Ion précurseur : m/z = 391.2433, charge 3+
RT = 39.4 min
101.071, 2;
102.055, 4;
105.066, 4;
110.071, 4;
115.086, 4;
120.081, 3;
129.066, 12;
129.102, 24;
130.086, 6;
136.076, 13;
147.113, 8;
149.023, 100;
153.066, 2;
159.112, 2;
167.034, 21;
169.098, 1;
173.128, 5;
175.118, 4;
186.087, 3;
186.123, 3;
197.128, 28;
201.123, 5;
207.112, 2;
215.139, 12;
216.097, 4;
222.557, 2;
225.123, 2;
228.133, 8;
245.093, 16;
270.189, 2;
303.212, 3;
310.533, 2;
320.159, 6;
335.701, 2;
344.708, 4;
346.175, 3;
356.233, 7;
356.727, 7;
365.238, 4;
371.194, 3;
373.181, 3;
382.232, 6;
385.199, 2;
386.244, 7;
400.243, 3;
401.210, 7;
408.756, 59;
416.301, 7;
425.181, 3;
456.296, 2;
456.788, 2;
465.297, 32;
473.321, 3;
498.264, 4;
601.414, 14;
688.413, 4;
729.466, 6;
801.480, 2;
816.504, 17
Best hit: EIISQK[Carbamidomethyl]IRK, probability 0.70
Peak labels: 408.756 (y6^2), 465.297 (y7^2), 129.102 (y1-H2O), 816.504 (y6), 601.414 (y4), 215.139 (a2), 147.113 (y1), 416.301 (y3), 401.210 (internal SQK[Carbamidomethyl]), 356.727 (y5-NH3^2), 729.466 (y5), 130.086 (y1-NH3), 365.238 (y5^2), 102.055 (a1), 400.243 (y6-NH3^2), 303.212 (y2), 310.533 (y7^3), 101.071 (immonium Q), 225.123 (b2-H2O), 456.296 (y7-H2O^2), 456.788 (y7-NH3^2)

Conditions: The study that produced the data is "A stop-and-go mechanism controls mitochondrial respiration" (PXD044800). This sample is of Saccharomyces cerevisiae origin. Sample details: material: mitochondria. Cleavage enzyme: trypsin. Spectrometer: Orbitrap Exploris 480.